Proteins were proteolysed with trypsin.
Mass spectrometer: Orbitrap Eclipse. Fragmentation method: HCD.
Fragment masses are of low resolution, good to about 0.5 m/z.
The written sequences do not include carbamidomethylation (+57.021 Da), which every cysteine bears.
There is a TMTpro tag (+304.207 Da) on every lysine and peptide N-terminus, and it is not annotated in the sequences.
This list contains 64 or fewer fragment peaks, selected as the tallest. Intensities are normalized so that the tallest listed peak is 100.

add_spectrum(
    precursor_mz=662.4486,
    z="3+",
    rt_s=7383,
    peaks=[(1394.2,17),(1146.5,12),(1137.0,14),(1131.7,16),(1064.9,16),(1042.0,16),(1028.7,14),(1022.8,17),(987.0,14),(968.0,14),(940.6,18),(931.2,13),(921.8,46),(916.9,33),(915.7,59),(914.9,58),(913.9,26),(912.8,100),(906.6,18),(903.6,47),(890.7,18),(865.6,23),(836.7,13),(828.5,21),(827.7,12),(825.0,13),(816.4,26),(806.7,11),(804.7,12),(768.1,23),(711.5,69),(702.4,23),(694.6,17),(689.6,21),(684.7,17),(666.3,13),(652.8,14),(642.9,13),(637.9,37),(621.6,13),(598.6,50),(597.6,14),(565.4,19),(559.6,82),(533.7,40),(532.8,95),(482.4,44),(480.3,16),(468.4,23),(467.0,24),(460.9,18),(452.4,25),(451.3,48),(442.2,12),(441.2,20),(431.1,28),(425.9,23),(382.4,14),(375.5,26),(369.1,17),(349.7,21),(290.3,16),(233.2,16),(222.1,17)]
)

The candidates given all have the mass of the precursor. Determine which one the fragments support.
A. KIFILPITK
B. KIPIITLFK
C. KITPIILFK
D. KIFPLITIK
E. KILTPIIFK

E: KILTPIIFK. Matched fragment ions of the b and y series: 4 for A, 8 for B, 9 for C, 5 for D and 15 for E.

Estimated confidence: 99%
Ion assignments:
  425.9 b2++
  451.3 y1
  482.4 b3++
  532.8 b4++
  559.6 y7-H2O++
  598.6 y2
  637.9 b6++
  694.6 b7++ or y3-NH3
  711.5 y3
  768.1 b8++
  921.8 y5
  1022.8 y6
  1064.9 b4